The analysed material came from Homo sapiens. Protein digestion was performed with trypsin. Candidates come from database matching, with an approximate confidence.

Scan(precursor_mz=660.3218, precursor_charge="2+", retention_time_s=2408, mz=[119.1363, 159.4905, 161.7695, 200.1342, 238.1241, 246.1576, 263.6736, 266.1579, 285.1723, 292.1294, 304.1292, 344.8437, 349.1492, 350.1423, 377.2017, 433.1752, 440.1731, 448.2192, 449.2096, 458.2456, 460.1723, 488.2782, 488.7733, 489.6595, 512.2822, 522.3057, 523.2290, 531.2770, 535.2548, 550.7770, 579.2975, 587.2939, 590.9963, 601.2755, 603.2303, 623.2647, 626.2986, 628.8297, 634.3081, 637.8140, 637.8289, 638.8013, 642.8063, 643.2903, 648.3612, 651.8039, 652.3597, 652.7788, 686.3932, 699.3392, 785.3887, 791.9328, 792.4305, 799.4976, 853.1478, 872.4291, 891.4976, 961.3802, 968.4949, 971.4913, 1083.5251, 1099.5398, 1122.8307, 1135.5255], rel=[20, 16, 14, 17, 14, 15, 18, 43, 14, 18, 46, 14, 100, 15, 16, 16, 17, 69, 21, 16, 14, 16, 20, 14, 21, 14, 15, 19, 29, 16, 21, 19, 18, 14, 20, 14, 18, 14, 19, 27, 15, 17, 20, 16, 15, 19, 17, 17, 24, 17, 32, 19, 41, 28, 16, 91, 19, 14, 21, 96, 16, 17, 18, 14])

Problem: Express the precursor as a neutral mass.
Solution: 1318.629 Da, where the mass equals 2 times (m/z − 1.00728).

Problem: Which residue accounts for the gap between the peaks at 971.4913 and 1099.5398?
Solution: Peak-to-peak difference 128.0485; matches glutamine (Q), residue mass 128.0586.

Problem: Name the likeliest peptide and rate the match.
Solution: (+57.02)-YQVSWSLDHK (confidence 90%)

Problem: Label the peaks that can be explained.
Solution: {"512.2822": "y4", "785.3887": "y6", "872.4291": "y7", "971.4913": "y8", "1099.5398": "y9", "349.1492": "b2", "448.2192": "b3", "535.2548": "b4", "651.8039": "prec-NH3 2+"}

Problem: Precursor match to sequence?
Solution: Theory gives m/z 660.3226; the error is then -1.2 ppm.

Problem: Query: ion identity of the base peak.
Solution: At m/z 349.1492: b2, corresponding to the first 2 residues (YQ), charge 1+.